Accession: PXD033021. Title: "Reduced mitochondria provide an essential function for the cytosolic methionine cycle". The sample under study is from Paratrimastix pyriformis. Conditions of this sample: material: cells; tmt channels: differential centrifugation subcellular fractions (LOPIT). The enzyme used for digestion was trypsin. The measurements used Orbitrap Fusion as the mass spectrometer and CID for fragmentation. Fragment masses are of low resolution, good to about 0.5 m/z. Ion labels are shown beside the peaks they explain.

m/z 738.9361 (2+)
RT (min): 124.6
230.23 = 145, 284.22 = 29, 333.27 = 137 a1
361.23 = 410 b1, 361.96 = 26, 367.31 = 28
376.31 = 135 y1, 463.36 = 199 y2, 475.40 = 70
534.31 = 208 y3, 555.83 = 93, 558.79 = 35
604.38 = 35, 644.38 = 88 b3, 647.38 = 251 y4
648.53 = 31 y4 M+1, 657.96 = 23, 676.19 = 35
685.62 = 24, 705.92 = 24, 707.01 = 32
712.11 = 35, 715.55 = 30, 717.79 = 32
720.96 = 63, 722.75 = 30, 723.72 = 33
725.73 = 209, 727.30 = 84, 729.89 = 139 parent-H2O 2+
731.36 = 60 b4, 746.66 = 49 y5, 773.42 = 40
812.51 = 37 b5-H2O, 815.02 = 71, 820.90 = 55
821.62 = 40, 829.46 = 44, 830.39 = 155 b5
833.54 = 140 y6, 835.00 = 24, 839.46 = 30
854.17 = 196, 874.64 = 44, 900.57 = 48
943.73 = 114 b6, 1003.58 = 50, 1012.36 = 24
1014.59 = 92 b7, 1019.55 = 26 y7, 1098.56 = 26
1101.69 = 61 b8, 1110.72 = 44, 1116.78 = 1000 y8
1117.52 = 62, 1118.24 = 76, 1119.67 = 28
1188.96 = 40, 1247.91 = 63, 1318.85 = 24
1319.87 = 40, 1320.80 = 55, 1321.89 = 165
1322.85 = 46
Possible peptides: {"[+229.1629]-MPWSVLASK[+229.1629]": "high"}
PTMs: a TMT 6/10/11-plex tag on the N-terminus and a TMT 6/10/11-plex tag on K9
Elemental formula: C63[13C]8H115N13[15N]2O16S
Monoisotopic mass: 1475.8576 Da
Cleavages seen: 8 of 8
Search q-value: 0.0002
Protein: Glycosyl group 1 family protein (PAPYR_8754, A0ABQ8UA14)
Residues: 559-567
Protein's organism: Paratrimastix pyriformis
Residues whose order the peaks leave open: none